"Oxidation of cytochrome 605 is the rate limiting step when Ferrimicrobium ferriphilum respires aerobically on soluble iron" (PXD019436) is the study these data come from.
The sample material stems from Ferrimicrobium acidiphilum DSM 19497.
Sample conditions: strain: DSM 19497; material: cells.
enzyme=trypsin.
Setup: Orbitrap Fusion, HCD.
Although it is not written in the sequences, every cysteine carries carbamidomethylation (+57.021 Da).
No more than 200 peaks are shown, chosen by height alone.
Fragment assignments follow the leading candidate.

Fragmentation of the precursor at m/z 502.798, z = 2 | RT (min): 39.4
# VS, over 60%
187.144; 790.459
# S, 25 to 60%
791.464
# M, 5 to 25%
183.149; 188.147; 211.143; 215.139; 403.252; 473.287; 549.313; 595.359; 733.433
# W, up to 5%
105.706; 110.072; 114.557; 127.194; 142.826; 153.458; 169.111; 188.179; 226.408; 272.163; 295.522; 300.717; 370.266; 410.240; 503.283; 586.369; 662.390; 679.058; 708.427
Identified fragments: 549.313 [y4]; 662.390 [y5 +L]; 733.433 [y6 +A]; 790.459 [y7 +G]; 215.139 [b2 +TI]; 272.163 [b3 +G]; 187.144 [a2]; 188.147 [a2 13C]; 791.464 [y7 13C]
Possible sequences: {"TIGALNLFR": "99%"}
Calculated mass: 1003.5815 Da; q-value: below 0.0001; Protein: ANTAR domain protein (FEAC_27820, A0A0D8FQD6); Residues: 151-159